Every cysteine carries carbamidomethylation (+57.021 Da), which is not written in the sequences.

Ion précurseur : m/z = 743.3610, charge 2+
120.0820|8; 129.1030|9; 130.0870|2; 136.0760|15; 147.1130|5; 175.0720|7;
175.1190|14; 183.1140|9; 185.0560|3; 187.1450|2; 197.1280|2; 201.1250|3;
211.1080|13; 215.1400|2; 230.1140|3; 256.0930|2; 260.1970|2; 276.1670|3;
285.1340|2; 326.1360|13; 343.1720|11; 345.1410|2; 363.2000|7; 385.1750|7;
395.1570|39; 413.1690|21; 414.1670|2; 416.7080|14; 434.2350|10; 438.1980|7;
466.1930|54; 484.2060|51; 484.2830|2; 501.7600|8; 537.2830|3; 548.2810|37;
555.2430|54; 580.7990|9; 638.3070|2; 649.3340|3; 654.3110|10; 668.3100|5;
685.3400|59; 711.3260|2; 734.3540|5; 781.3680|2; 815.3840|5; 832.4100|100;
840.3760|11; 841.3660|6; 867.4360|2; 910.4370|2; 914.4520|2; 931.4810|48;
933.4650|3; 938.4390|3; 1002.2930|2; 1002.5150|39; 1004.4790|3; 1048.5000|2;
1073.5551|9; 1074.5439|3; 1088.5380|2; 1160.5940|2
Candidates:
1. (-17.03)-QVDSAAVFHNASTR (confident, 99%)
Mods: cyclisation to pyroglutamate on the N-terminus
Theoretical neutral mass: 1484.7008 Da
Peaks accounted for:
imm F: 120.0820
y1: 175.1190
a2: 183.1140
b2: 211.1080
int SAA: 230.1140
y2: 276.1670
int FH: 285.1340
b3: 326.1360
int DSAA: 345.1410
y3: 363.2000
a4: 385.1750
b4-H2O: 395.1570
b4: 413.1690
y7 2+: 416.7080
y4: 434.2350
b5-H2O: 466.1930
b5: 484.2060
y9 2+: 501.7600
y10 2+: 537.2830
y5: 548.2810
b6: 555.2430
y11 2+: 580.7990
y12 2+: 638.3070
b7: 654.3110
y6-NH3: 668.3100
y6: 685.3400
precursor-H2O 2+: 734.3540
y7-NH3: 815.3840
y7: 832.4100
y8-NH3: 914.4520
y8: 931.4810
b9: 938.4390
y9: 1002.5150
y10: 1073.5551
y11: 1160.5940

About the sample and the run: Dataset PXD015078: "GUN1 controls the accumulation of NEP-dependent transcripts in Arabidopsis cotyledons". Material from Arabidopsis thaliana was analysed. Sample conditions: strain: Col-0; genotype: wild type; material: seedlings (cotyledons); treatment: none (no lincomycin); time: 6 days after sowing; extract: soluble protein fraction. Digestion of the proteins employed trypsin. These spectra were measured on Q Exactive.